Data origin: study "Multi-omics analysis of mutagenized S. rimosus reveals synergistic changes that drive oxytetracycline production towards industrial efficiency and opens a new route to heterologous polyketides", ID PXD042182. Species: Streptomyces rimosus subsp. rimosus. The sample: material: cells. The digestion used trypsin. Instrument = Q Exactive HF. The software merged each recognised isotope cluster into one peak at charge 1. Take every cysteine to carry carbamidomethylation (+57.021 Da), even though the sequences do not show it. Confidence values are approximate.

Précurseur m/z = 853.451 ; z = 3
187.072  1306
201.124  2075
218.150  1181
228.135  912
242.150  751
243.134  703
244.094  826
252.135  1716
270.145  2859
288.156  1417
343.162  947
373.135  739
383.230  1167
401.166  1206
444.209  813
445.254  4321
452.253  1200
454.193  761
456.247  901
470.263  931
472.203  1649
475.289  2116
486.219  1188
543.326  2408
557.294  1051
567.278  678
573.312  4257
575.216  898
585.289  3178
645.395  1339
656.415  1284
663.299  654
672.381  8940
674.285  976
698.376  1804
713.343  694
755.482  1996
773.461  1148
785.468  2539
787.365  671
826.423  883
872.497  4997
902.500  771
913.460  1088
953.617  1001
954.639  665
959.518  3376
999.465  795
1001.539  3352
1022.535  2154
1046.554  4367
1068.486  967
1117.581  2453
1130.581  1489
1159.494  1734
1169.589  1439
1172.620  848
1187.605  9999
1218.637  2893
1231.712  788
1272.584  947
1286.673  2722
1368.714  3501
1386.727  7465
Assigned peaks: 218.150 = y2 +AK; 475.289 = y5 +SAV; 645.395 = y7 +AV; 773.461 = y8 +Q; 902.500 = y9 +E; 959.518 = y10 +G; 1046.554 = y11 +S; 1117.581 = y12 +A; 1218.637 = y13 +T; 1386.727 = y15 +PA; 201.124 = b2 +SI; 288.156 = b3 +S; 1172.620 = b11; 1368.714 = y15-H2O; 270.145 = b3-H2O; 383.230 = b4-H2O; 470.263 = b5-H2O; 698.376 = b7-NH3; 913.460 = b9-H2O; 242.150 = AVA internal; 444.209 = LNSE internal
Likeliest peptide: SISLSLNSELQPATASGEQAVSAVAK
Estimated confidence: fairly high
Mods: none
Formula: C108H184N30O41
Monoisotopic mass: 2557.3235 Da
Bond coverage: 12 of 25
Neutral mass: 2557.331 Da